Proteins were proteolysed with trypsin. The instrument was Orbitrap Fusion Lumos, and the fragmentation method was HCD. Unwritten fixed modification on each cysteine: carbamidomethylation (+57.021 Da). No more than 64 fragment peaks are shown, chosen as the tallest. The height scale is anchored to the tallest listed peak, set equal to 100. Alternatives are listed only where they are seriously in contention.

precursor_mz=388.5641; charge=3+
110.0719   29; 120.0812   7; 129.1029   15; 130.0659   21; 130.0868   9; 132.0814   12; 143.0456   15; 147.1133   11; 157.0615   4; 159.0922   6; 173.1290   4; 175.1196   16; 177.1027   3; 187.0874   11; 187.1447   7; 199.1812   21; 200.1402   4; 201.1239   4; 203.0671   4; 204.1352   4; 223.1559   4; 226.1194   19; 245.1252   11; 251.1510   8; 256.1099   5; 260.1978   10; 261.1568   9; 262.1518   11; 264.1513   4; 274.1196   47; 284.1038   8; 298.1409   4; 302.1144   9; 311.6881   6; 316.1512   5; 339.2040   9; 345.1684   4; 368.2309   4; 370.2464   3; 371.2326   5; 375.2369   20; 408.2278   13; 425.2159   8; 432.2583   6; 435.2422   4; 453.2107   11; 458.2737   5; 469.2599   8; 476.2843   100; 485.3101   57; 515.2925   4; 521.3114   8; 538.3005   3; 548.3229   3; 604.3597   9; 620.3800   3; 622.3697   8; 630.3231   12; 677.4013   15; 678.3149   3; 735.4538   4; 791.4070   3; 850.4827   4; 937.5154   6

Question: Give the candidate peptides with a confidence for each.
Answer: LLSDLHPQLK
How sure: 0.99
Also possible: none

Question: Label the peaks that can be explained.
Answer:
* 110.0719 = immonium H
* 129.1029 = y(1)-H2O
* 130.0868 = y(1)-NH3
* 147.1133 = y(1)
* 199.1812 = a(2)
* 260.1978 = y(2)
* 298.1409 = int LSD-H2O
* 311.6881 = y(5)++
* 316.1512 = int LSD
* 339.2040 = int PQL
* 368.2309 = y(6)++
* 370.2464 = y(3)-H2O
* 371.2326 = y(3)-NH3
* 453.2107 = int SDLH
* 469.2599 = y(8)++
* 485.3101 = y(4)
* 622.3697 = y(5)
* 735.4538 = y(6)
* 850.4827 = y(7)
* 937.5154 = y(8)
Probable second peptide in the scan: VGVIFGGK [z=2] - y(2) 204.1352, y(3) 261.1568, y(4) 408.2278, y(5) 521.3114, y(6) 620.3800, y(7) 677.4013